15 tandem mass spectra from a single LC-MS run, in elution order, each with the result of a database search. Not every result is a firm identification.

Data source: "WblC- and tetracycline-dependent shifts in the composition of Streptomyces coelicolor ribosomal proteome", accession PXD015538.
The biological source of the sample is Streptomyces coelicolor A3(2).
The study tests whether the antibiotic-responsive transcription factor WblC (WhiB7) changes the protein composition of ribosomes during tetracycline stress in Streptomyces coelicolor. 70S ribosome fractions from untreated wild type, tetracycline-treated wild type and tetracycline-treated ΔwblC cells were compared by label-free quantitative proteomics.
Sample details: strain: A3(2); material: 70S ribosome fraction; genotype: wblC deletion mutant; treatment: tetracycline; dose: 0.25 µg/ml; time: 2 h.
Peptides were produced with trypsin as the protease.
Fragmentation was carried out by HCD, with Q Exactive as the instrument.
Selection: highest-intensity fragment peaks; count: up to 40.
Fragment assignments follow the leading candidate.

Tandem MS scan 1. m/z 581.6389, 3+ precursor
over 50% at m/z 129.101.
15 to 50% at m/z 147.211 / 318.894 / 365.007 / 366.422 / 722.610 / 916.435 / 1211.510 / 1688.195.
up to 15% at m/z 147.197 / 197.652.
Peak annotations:
129.101	b2²⁺ +KK
Candidates, best first:
1. KKADTQASSHTLLEGR as its M+1 isotope | outside chance
2. KKADTQ(deam)ASSHTLLEGR | outside chance

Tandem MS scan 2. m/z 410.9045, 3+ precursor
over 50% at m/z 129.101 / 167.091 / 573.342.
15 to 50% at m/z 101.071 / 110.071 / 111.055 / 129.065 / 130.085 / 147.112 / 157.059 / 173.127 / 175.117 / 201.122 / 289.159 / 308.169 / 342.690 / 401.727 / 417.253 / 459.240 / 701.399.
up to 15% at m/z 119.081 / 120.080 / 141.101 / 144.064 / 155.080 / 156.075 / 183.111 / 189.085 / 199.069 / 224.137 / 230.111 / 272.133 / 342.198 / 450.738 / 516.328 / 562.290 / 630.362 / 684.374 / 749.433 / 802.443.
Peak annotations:
147.112	y1 +K
308.169	b2 +IH(cam)
129.101	y1-H2O
130.085	y1-NH3
201.122	y2-NH3
110.071	immonium H
Candidates, best first:
1. IH(cam)NLRPAPGAK | outside chance
2. (cam)-IHNLRPAPGAK | outside chance

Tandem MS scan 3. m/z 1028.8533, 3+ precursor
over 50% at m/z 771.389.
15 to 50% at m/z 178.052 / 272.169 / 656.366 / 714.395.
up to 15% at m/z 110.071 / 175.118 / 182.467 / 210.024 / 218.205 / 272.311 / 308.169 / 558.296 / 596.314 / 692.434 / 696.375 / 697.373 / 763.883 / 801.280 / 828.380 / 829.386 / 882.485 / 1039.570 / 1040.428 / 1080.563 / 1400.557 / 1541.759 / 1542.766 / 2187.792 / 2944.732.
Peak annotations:
175.118	y1 +R
1542.766	y13
1080.563	b9
1541.759	b13
771.389	b13²⁺
697.373	y12-H2O²⁺
828.380	b14-NH3²⁺
110.071	immonium H
Candidates, best first:
1. TYPLRSSFKPSYNMAVNLVDQFGRHR as its M+1 isotope | uncertain

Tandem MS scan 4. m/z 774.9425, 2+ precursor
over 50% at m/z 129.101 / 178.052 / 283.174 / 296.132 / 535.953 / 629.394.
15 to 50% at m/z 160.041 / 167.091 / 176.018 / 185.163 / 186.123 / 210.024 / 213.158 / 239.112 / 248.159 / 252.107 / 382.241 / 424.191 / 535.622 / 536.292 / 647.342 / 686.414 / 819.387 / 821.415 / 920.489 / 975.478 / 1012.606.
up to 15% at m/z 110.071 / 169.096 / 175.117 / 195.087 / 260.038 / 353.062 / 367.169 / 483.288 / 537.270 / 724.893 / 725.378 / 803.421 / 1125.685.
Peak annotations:
248.159	y2 +TK
629.394	y6
1012.606	y10
1125.685	y11 +I
296.132	b2 +TH(cam)
424.191	b3 +Q
537.270	b4 +I
821.415	b7 +GQV
920.489	b8 +V
129.101	y1-H2O
803.421	b7-H2O
283.174	internal PGK
382.241	internal VPGK
483.288	internal PGKVT
110.071	immonium H
Candidates, best first:
1. TH(cam)QIGQVVPGKVTK | outside chance
2. (cam)-THQIGQVVPGKVTK | outside chance

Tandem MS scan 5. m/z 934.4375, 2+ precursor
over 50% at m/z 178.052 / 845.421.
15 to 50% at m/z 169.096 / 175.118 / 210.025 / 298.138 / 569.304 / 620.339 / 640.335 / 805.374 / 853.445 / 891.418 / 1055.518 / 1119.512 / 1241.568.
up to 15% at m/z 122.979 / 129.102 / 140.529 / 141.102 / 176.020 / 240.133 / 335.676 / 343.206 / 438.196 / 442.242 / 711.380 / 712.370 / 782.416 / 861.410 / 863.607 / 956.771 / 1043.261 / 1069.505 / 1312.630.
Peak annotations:
175.118	y1 +R
343.206	y3 +PA
569.304	y5 +PE
640.335	y6 +A
711.380	y7 +A
782.416	y8 +A
853.445	y9 +A
1241.568	y13
1312.630	y14 +A
805.374	y17²⁺ +PAE
169.096	b2-H2O
240.133	b3-H2O
298.138	internal PAE
Candidates, best first:
1. VSAPAEAGDSEAAAAPEPAR as its M+1 isotope | secure
Theoretical neutral mass: 1865.8755 Da
Bond coverage: 10 of 19
Protein: Ribonuclease E (SCO2599, Q9L1H8)

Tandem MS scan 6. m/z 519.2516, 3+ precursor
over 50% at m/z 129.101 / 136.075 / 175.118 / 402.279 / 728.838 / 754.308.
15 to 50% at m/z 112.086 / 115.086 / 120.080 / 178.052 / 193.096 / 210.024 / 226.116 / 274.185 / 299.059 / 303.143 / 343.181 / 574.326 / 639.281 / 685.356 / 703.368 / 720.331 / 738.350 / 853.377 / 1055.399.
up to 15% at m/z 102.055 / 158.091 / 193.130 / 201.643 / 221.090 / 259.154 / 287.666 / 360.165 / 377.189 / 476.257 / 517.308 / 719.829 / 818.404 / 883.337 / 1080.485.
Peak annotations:
175.118	y1 +R
274.185	y2 +V
402.279	y3 +K
201.643	y3²⁺
517.308	y4 +N(deam)
259.154	y4²⁺
574.326	y5 +G
287.666	y5²⁺
703.368	y6 +E
1080.485	y9 +FDD
728.838	y12²⁺ +GYR
476.257	b4
738.350	b6 +FD
853.377	b7 +D
158.091	y1-NH3
193.130	y3-NH3²⁺
685.356	y6-H2O
343.181	y6-H2O²⁺
719.829	y12-H2O²⁺
720.331	y12-NH3²⁺
129.101	a2
193.096	internal GY-CO
221.090	internal GY
377.189	internal GYR
102.055	immonium E
112.086	immonium R-NH3
120.080	immonium F
136.075	immonium Y
Candidates, best first:
1. VGYRFDDEGN(deam)KVR | secure
Theoretical neutral mass: 1554.7427 Da
Bond coverage: 9 of 12
Protein: Large ribosomal subunit protein uL24 (rplX, Q9L0C9)

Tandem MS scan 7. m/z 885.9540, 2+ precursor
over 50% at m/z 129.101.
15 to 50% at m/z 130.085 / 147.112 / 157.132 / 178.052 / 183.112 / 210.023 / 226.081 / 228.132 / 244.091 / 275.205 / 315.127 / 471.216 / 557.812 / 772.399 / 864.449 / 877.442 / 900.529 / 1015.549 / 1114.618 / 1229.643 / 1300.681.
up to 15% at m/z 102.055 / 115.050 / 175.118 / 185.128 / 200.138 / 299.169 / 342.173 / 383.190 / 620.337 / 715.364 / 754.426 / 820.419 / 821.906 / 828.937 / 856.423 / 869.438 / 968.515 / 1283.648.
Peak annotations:
147.112	y1 +K
275.205	y2 +K
900.529	y8
1015.549	y9 +D
1114.618	y10 +V
557.812	y10²⁺
1229.643	y11 +D
1300.681	y12 +A
715.364	y13²⁺ +E
772.399	y14²⁺ +N
828.937	y15²⁺ +L
115.050	b1 +(carb)-A
228.132	b2 +L
342.173	b3 +N
471.216	b4 +E
129.101	y1-H2O
130.085	y1-NH3
1283.648	y12-NH3
820.419	y15-NH3²⁺
200.138	a2
877.442	precursor-NH3²⁺
157.132	internal AL-CO
185.128	internal AL
226.081	internal NE-H2O
244.091	internal NE
315.127	internal NEA
102.055	immonium E
Candidates, best first:
1. (carb)-ALNEADVDNNRGALKK | probable
Theoretical neutral mass: 1769.9020 Da
Bond coverage: 10 of 15
Protein: Small ribosomal subunit protein uS9 (rpsI, Q53875)

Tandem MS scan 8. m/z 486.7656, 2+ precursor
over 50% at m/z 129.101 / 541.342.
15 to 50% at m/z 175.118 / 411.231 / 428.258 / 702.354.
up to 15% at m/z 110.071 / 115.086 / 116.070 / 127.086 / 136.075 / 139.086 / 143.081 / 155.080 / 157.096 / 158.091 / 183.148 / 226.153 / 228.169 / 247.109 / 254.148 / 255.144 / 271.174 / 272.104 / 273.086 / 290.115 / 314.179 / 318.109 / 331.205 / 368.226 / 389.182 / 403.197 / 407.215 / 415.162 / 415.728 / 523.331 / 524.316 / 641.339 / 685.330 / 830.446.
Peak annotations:
175.118	y1 +R
702.354	y6
271.174	b2 +K(carb)V
368.226	b3 +P
685.330	b6 +MAD
158.091	y1-NH3
254.148	b2-NH3
Candidates, best first:
1. K(carb)VPMADLR | outside chance
2. (carb)-KVPMADLR | outside chance

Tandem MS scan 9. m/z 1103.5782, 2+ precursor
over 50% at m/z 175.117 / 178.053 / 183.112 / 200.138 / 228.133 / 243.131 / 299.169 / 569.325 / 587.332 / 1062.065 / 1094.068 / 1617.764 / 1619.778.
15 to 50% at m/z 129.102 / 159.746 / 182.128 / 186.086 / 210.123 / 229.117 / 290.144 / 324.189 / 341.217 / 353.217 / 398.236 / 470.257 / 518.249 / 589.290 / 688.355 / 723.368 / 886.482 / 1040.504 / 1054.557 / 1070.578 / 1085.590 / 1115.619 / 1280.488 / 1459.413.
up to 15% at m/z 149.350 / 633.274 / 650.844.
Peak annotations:
175.117	y1 +R
290.144	y2 +D
518.249	y4 +VE
589.290	y5 +A
688.355	y6 +V
886.482	y8 +VV
1115.619	y10 +KT
186.086	b2 +QG
299.169	b3 +L
398.236	b4 +V
1070.578	precursor-CH4SO²⁺
1094.068	precursor-NH3²⁺
Candidates, best first:
1. QGLVVSDKM(ox)DKTVVVAVEDR as its M+2 isotope | probable
Theoretical neutral mass: 2203.1518 Da
Bond coverage: 10 of 19
Protein: Small ribosomal subunit protein uS17 (rpsQ, Q9L0D1)

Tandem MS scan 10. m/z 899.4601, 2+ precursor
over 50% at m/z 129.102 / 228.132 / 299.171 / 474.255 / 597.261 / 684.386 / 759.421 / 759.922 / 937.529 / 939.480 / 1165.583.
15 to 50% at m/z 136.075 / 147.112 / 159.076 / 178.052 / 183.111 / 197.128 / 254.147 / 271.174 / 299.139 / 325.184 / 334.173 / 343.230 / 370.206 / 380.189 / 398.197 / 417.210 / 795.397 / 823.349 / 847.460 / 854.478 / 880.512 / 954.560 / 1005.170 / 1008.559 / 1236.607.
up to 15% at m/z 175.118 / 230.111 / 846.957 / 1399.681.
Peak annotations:
147.112	y1 +K
343.230	y3 +PV
939.480	y10
1165.583	y12 +PE
1236.607	y13 +A
1399.681	y14 +Y
228.132	b3 +AGV
299.171	b4 +A
129.102	y1-H2O
271.174	a4
334.173	internal AVY
136.075	immonium Y
Candidates, best first:
1. AGVAVYAPEPGNGVGDPVK as its M+1 isotope | probable
Theoretical neutral mass: 1795.9105 Da
Bond coverage: 8 of 18
Protein: Signal recognition particle protein (ffh, O69874)

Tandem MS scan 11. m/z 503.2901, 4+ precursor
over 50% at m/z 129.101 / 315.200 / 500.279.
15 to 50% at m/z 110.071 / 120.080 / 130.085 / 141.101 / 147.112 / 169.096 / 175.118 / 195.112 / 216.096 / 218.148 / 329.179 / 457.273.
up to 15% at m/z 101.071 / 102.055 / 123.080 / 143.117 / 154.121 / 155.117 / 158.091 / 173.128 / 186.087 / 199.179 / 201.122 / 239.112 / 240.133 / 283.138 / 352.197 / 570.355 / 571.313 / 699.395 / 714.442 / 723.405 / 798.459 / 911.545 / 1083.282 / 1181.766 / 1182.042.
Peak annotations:
147.112	y1 +K
218.148	y2 +A
315.200	y3 +P
500.279	y6 +GGA
571.313	y7 +A
457.273	b4
570.355	b5 +I
699.395	b6 +E
798.459	b7 +V
911.545	b8 +I
129.101	y1-H2O
130.085	y1-NH3
201.122	y2-NH3
141.101	internal AP-CO
169.096	internal AP
186.087	internal AGG
216.096	internal SQ
240.133	internal APA
283.138	internal GGAP
329.179	internal SQL
101.071	immonium Q
102.055	immonium E
Candidates, best first:
1. KSQLIEVIKEAQAAGGAPAK as its M+1 isotope | secure
Theoretical neutral mass: 2008.1317 Da
Bond coverage: 10 of 19
Protein: Transcription termination factor Rho (rho, Q8CJR6)

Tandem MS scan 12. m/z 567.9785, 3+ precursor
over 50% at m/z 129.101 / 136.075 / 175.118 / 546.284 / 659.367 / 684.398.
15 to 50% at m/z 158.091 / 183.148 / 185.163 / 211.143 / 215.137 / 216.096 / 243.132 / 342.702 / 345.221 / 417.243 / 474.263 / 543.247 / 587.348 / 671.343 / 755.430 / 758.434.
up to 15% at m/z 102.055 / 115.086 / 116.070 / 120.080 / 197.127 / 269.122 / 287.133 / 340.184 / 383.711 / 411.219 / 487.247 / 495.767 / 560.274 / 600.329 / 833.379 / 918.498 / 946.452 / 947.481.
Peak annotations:
175.118	y1 +R
345.221	y3 +AV
474.263	y4 +E
587.348	y5 +L
684.398	y6 +P
342.702	y6²⁺
755.430	y7 +A
918.498	y8 +Y
543.247	b4
671.343	b5 +K
947.481	b7 +LY
158.091	y1-NH3
383.711	b6-H2O²⁺
129.101	a1
183.148	internal PL-CO
211.143	internal PL
215.137	internal LE-CO
243.132	internal LE
340.184	internal PLE
411.219	internal APLE
102.055	immonium E
136.075	immonium Y
Candidates, best first:
1. (carb)-IDRDKLYAPLEAVR | favoured

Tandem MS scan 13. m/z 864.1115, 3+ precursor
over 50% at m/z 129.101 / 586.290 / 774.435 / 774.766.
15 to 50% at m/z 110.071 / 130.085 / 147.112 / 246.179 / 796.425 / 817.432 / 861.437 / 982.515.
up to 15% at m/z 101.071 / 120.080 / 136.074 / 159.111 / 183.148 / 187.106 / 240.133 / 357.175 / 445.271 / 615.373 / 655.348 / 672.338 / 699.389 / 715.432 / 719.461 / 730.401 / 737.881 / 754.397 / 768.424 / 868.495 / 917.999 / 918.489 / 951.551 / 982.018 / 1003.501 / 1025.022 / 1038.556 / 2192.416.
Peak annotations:
147.112	y1 +K
246.179	y2 +V
159.111	y3²⁺ +A
445.271	y5 +GA
615.373	y7 +GL
730.401	y8 +N(deam)
817.432	y9 +S
1003.501	y11 +DA
737.881	b12²⁺
129.101	y1-H2O
130.085	y1-NH3
240.133	b2-H2O
672.338	b11-H2O²⁺
357.175	internal LNE
Candidates, best first:
1. EKTM(ox)TERLLNELLDASN(deam)GLGAAVK | probable
Theoretical neutral mass: 2589.3320 Da
Bond coverage: 9 of 23
Protein: Small ribosomal subunit protein uS7 (rspG, Q9L0K4)

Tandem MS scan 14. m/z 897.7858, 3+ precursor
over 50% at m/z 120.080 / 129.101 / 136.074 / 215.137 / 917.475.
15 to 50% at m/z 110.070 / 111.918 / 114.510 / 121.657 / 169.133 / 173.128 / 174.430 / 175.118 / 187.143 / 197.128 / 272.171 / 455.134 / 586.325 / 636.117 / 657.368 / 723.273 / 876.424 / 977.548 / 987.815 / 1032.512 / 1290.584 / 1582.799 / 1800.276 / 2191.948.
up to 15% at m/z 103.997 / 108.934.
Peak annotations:
175.118	y1 +R
272.171	y2 +P
586.325	y5 +SLN
657.368	y6 +A
917.475	y8 +PY
1032.512	y9 +D
977.548	b9-H2O
215.137	a2
169.133	internal PV-CO
197.128	internal PV
120.080	immonium F
136.074	immonium Y
Candidates, best first:
1. ELAPVRSEIQM(ox)IFQDPYASLNPR as its M+1 isotope | probable
Theoretical neutral mass: 2689.3534 Da
Bond coverage: 6 of 22
Protein: Peptide transport system ATP-binding subunit (bldKE, Q8CJS2)

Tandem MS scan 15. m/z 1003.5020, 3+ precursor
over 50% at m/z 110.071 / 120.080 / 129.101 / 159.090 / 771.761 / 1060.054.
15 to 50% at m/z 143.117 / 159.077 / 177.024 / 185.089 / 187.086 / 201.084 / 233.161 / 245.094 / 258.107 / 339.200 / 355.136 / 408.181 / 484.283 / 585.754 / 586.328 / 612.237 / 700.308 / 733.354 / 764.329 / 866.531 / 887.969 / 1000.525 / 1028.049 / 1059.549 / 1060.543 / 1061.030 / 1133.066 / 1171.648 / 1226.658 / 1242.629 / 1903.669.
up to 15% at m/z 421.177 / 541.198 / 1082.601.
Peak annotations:
586.328	y6
1000.525	y10
887.969	y18²⁺
1059.549	y21²⁺ +PM(ox)V
1133.066	y22²⁺ +F
355.136	b3-H2O
541.198	b5-H2O
612.237	b6-H2O
159.077	a2
258.107	internal GEA
421.177	internal PGHE
110.071	immonium H
120.080	immonium F
159.090	immonium W
1060.054	y21²⁺ isotope
Candidates, best first:
1. EGWGEAIFPM(ox)VPGHEIAGIVSEVGPGVTR as its M+1 isotope | uncertain